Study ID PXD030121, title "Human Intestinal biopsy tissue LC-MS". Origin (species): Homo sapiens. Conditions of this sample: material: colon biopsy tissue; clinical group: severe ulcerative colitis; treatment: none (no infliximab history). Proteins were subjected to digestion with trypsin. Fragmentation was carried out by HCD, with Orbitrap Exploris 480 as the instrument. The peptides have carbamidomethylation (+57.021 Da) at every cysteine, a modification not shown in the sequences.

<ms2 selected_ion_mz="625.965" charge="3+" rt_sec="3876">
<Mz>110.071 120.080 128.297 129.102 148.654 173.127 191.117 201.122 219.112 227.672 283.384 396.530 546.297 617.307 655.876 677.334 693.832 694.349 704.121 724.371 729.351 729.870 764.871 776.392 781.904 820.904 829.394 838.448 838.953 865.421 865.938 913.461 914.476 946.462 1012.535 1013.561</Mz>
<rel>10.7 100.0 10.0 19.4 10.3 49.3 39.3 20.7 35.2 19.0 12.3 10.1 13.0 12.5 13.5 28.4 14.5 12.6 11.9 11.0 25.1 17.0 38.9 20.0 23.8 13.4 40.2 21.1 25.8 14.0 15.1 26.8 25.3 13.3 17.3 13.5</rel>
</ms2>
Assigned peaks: 546.297 is y5; 677.334 is y6 +M; 913.461 is y8 +HV; 1012.535 is y9 +V; 693.832 is y12++ +CDV; 729.351 is y13++ +A; 764.871 is y14++ +A; 829.394 is y15++ +E; 219.112 is b2 +FA; 191.117 is a2; 110.071 is H immonium; 120.080 is F immonium
Proposed peptides:
  FAEAACDVVHVMLNGSR (99%)
Mods: only the fixed ones
Calculated monoisotopic mass: 1874.8767 Da
Matched intensity: 48%
Backbone bonds with an ion: 8 of 16
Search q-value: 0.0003
From protein: ADP-ribosyl cyclase/cyclic ADP-ribose hydrolase 1 (CD38, P28907)